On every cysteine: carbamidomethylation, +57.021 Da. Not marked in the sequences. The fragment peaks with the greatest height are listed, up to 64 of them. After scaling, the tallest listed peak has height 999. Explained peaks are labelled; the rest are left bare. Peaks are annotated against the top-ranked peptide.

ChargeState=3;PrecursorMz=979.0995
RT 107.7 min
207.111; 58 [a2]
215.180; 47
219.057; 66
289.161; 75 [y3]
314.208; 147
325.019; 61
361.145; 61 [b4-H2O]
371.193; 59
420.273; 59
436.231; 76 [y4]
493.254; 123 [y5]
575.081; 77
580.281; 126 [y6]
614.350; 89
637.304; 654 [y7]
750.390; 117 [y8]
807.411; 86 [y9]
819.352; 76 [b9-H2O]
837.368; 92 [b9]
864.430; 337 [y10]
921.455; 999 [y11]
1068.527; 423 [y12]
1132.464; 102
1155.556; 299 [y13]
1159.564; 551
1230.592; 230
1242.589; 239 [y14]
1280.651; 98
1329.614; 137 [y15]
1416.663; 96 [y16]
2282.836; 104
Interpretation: FSSGGACGIGGGYGGSFSSSSFGGGLGSGFGGR (0.90)
PTMs: only the fixed ones
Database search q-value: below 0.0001
Protein match: Keratin, type I cytoskeletal 14 (Krt14, Q61781)
Neutral mass: 2934.277 Da

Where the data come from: The biological material was derived from Mus musculus. The peptides come from proteins digested with trypsin. Instrument = Q Exactive; fragmentation = HCD.